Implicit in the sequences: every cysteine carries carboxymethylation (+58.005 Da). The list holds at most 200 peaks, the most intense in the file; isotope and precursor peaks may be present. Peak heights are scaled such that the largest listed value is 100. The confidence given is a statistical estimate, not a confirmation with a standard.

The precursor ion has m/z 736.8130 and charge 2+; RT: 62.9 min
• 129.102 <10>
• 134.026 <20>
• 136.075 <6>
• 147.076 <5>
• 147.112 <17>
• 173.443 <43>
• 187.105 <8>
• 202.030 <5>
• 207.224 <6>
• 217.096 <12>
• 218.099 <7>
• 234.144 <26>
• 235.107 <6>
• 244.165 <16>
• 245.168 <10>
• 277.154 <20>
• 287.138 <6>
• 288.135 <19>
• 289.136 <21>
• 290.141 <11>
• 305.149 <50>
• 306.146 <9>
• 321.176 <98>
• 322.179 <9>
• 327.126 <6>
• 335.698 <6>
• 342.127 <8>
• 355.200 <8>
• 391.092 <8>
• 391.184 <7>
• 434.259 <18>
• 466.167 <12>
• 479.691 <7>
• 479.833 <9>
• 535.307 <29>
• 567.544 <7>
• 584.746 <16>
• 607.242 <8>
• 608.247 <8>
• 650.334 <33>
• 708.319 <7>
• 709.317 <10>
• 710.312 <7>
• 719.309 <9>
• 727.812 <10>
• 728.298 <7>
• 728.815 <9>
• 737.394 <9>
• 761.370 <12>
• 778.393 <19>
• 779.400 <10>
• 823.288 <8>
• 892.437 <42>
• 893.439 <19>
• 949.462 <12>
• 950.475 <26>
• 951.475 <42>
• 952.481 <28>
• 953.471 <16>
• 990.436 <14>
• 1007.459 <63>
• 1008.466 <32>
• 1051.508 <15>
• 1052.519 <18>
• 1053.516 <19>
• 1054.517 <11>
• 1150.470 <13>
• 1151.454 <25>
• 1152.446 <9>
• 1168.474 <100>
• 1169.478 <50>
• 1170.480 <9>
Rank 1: [+27.9949]-YICDNQDTISSK
Est. probability: 70%
Competing matches: n/a
Precursor neutral mass: 1471.611 Da
Fragment assignments: 129.102 (y1-18) | 136.075 (immonium Y) | 147.112 (y1) | 234.144 (y2) | 277.154 (a2) | 287.138 (b2-18) | 305.149 (b2) | 321.176 (y3) | 322.179 (y3 isotope) | 391.092 (internal CDN) | 434.259 (y4) | 466.167 (b3) | 535.307 (y5) | 584.746 (y10^2) | 650.334 (y6) | 727.812 (p-18^2) | 728.298 (p-17^2) | 761.370 (y7-17) | 778.393 (y7) | 779.400 (y7 isotope) | 823.288 (b6) | 892.437 (y8) | 893.439 (y8 isotope) | 990.436 (y9-17) | 1007.459 (y9) | 1008.466 (y9 isotope) | 1150.470 (y10-18) | 1151.454 (y10-17) | 1168.474 (y10) | 1169.478 (y10 isotope) | 1170.480 (y10 2nd isotope)

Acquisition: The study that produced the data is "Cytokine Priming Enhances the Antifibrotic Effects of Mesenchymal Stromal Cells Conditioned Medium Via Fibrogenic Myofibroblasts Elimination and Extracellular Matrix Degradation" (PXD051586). Source organism: Homo sapiens. Recorded for this sample: strain: adipose-derived mesenchymal stromal cells; material: conditioned medium; treatment: none (resting); extract: proteins retained on 3 kDa filter. The proteins underwent trypsin digestion. Instrument used: Orbitrap Fusion.